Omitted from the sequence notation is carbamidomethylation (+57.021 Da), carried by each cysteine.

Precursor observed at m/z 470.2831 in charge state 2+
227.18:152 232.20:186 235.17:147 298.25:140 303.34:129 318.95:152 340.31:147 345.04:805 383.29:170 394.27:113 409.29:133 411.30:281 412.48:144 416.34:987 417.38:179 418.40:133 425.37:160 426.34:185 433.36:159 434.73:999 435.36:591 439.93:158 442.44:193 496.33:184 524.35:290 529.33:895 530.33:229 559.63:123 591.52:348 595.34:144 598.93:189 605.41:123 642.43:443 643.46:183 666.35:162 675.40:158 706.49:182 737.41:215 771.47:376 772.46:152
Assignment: APELIALGR
Confidence in the match: 99%
Next best: none found
Modified residues: none
Formula: C42H74N12O12
Calculated mass: 938.5549 Da
Precursor error: -3.5 ppm
Explained intensity: 52%
Cleavages seen: 7 of 8
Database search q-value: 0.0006
From protein: PNPLA domain-containing protein (PP_2305, Q88KI5)
Order not fixed by the main ion series: G8-R9
Peak identities:
y2	232.20
b3	298.25
b4	411.30
y4	416.34
y4 M+1	417.38
y8²⁺	434.73
a5	496.33
b5	524.35
y5	529.33
y5 M+1	530.33
b6	595.34
y6	642.43
y6 M+1	643.46
y7	771.47
y7 M+1	772.46

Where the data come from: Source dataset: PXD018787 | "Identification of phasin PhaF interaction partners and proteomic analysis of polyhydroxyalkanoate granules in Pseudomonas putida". Source species: Pseudomonas putida KT2440. Cleaved with trypsin. MS instrument: LTQ Orbitrap Velos | fragmentation: CID. Fragment m/z values are accurate only to about 0.5.